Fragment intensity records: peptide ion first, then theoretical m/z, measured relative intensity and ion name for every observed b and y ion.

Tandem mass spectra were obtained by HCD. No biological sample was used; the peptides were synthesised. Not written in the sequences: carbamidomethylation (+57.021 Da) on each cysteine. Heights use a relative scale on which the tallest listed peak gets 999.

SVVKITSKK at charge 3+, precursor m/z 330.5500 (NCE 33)
147.113	814	y1
187.108	219	b2
232.147	46	y4^2
275.208	240	y2
352.737	211	y6^2
362.240	294	y3
402.271	46	y7^2
463.287	670	y4
576.372	999	y5
704.466	403	y6

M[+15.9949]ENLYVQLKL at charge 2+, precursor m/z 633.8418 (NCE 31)
260.197	999	y2
277.085	829	b2
373.281	322	y3
391.128	521	b3
501.340	336	y4
504.212	487	b4
600.408	552	y5
667.276	319	b5
763.471	587	y6
876.555	386	y7
990.598	651	y8

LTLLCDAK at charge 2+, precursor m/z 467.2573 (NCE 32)
147.113	102	y1
215.139	433	b2
218.150	349	y2
303.649	11	y5^2
328.223	47	b3
333.177	184	y3
360.191	26	y6^2
410.715	7	y7^2
441.307	3	b4
493.208	620	y4
606.292	725	y5
719.376	999	y6
820.423	559	y7

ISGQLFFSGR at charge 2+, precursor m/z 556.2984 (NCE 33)
175.119	63	y1
201.123	336	b2
232.140	60	y2
258.145	16	b3
307.158	13	y5^2
319.172	173	y3
363.700	10	y6^2
386.203	248	b4
427.730	9	y7^2
456.240	6	y8^2
466.241	461	y4
499.287	37	b5
613.309	999	y5
646.356	11	b6
726.393	769	y6
854.452	109	y7
911.473	795	y8
998.505	941	y9

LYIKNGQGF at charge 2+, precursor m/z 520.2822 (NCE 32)
166.086	442	y1
223.108	254	y2
277.155	487	b2
351.166	24	y3
390.239	20	b3
522.231	90	y5
632.377	16	b5
650.326	551	y6
689.398	29	b6
763.410	999	y7
817.457	46	b7
874.478	39	b8
926.473	272	y8

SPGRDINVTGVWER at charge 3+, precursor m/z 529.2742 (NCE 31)
175.119	164	y1
185.092	38	b2
245.624	16	y3^2
257.124	16	b5^2
295.158	30	y4^2
304.162	50	y2
313.666	36	b6^2
370.688	284	b7^2
374.193	57	y6^2
398.215	46	b4
420.222	152	b8^2
470.746	79	b9^2
490.241	420	y3
499.257	35	b10^2
513.242	67	b5
589.309	140	y4
626.326	122	b6
646.331	999	y5
701.365	189	y12^2
706.352	8	b13^2
740.369	593	b7
747.378	873	y6
749.892	39	y13^2
839.437	171	b8
846.447	89	y7
940.485	22	b9
960.490	29	y8
997.506	55	b10

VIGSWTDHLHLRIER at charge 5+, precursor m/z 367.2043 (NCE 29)
175.119	279	y1
213.160	167	b2
270.181	54	b3
287.177	54	y4^2
304.162	20	y2
343.719	183	y5^2
357.213	35	b4
358.549	734	y8^3
396.891	282	y9^3
412.248	607	y6^2
417.246	91	y3
430.574	515	y10^3
468.791	826	y7^2
472.590	79	b12^3
492.600	141	y11^3
521.611	49	y12^3
537.320	999	y8^2
540.618	92	y13^3
573.347	23	y4
594.833	377	y9^2
645.357	589	y10^2
708.381	33	b12^2
738.397	116	y11^2
823.490	35	y6

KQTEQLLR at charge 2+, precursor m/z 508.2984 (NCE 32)
175.119	151	y1
257.161	83	b2
288.203	60	y2
308.158	4	b5^2
358.208	19	b3
380.222	3	y6^2
401.287	62	y3
444.251	18	y7^2
487.251	9	b4
529.346	145	y4
615.310	13	b5
658.388	166	y5
728.394	28	b6
759.436	999	y6
841.478	19	b7
887.495	621	y7

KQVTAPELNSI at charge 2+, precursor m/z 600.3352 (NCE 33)
132.102	252	y1
219.134	758	y2
257.161	94	b2
313.187	65	b6^2
333.177	112	y3
356.229	313	b3
377.708	58	b7^2
434.250	27	b8^2
446.261	37	y4
457.277	167	b4
491.272	27	b9^2
528.314	999	b5
534.788	89	b10^2
575.304	5	y5
625.367	38	b6
672.356	213	y6
743.393	36	y7
754.409	801	b7
867.493	430	b8
981.536	162	b9
1068.568	50	b10

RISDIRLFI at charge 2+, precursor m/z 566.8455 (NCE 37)
132.102	47	y1
270.192	67	b2
279.170	128	y2
357.224	64	b3
371.222	226	b6^2
427.764	36	b7^2
472.251	999	b4
501.298	44	b8^2
548.355	352	y4
585.336	105	b5
661.440	790	y5
776.466	23	y6
863.499	163	y7
976.583	110	y8

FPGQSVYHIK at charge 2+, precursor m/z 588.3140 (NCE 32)
147.113	124	y1
245.128	99	b2
260.197	126	y2
302.150	38	b3
397.256	111	y3
430.208	38	b4
437.743	24	y7^2
458.719	158	b8^2
466.253	38	y8^2
514.780	999	y9^2
517.241	10	b5
560.319	113	y4
616.309	16	b6
659.388	60	y5
746.420	260	y6
779.372	53	b7
874.478	70	y7
916.431	115	b8
931.500	497	y8
1028.552	163	y9
1029.515	76	b9

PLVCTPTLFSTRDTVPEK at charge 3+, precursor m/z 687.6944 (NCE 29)
147.113	210	y1
211.144	987	b2
276.155	51	y2
310.213	313	b3
373.208	973	y3
470.243	75	b4
472.277	28	y4
516.770	13	y9^2
571.291	71	b5
573.324	81	y5
590.304	19	y10^2
688.351	178	y6
697.370	25	y12^2
744.879	38	b13^2
745.896	681	y13^2
769.391	18	b7
795.403	110	b14^2
796.420	400	y14^2
844.937	177	b15^2
876.435	879	y15^2
882.475	21	b8
925.969	999	y16^2
945.500	13	y8
982.512	242	y17^2
1032.532	84	y9
1179.600	122	y10
1292.684	29	y11
1393.732	22	y12
1490.785	110	y13
1591.833	47	y14

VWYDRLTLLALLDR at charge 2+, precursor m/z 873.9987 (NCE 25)
175.119	653	y1
286.155	79	b2
290.146	39	y2
587.351	46	y5
592.380	999	y10^2
616.345	57	b10^2
649.893	35	y11^2
700.435	37	y6
720.346	79	b5
813.519	39	y7
914.567	50	y8
1027.651	103	y9
1160.646	86	b9
1231.683	89	b10
1344.767	50	b11
1572.878	512	b13

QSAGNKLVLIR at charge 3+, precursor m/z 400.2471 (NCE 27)
175.119	190	y1
201.147	29	y3^2
216.098	28	b2
250.681	15	y4^2
287.135	10	b3
288.203	202	y2
307.223	11	y5^2
371.271	49	y6^2
401.287	907	y3
428.292	30	y7^2
456.803	163	y8^2
492.322	230	y9^2
500.355	999	y4
535.838	178	y10^2
586.294	13	b6
613.440	382	y5
741.535	43	y6
912.599	14	y8